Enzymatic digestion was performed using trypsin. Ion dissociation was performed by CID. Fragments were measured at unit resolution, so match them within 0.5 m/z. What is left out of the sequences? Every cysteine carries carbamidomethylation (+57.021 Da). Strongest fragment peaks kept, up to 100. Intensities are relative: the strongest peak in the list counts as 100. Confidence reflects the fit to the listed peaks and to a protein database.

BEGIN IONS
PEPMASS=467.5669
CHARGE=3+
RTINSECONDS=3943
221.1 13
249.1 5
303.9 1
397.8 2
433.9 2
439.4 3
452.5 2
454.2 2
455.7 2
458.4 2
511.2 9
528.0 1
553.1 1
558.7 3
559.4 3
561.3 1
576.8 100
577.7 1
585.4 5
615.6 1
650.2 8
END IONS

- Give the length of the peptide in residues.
  A total of 11 residues.

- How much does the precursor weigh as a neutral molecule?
  1399.679 Da [(m/z − 1.00728) × 3].

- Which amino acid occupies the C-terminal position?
  Arginine, R.

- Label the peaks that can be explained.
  [(511.2, "y8++"), (576.8, "y9++ +M"), (650.2, "y10++ +F"), (433.9, "y10+++"), (249.1, "b2 +TF"), (221.1, "a2")]

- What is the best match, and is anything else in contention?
  TFMNLR(+10.01)DDVNR(+10.01) [99%]

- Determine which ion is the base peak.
  Identity of m/z 576.8: y9++ - the last 9 residues (MNLRDDVNR), charge 2+.

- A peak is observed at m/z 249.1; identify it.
  The peak at m/z 249.1 is assigned to b2, which represents the first 2 residues (TF), charge 1+.